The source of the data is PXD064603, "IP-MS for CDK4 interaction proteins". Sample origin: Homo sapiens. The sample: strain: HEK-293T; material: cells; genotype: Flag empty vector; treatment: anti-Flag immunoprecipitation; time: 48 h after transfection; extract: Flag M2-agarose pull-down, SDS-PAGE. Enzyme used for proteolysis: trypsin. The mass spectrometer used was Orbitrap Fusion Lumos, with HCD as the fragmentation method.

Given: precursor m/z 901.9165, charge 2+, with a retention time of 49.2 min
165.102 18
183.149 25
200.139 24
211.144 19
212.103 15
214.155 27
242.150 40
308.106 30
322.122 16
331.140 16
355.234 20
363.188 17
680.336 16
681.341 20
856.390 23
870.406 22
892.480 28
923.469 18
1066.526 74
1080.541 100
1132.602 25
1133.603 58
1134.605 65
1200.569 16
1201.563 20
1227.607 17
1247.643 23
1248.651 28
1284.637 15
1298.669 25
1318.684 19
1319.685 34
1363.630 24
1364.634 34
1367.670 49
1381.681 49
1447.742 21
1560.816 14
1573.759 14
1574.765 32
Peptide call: FC[+57.0215]NPGFPIGC[+71.0371]YITDK 0.70; or none of these 0.30
Assignments:
ion	m/z
b2	308.106
y3	363.188
y7	870.406
y9	1080.541
y10	1227.607
y11	1284.637
y12	1381.681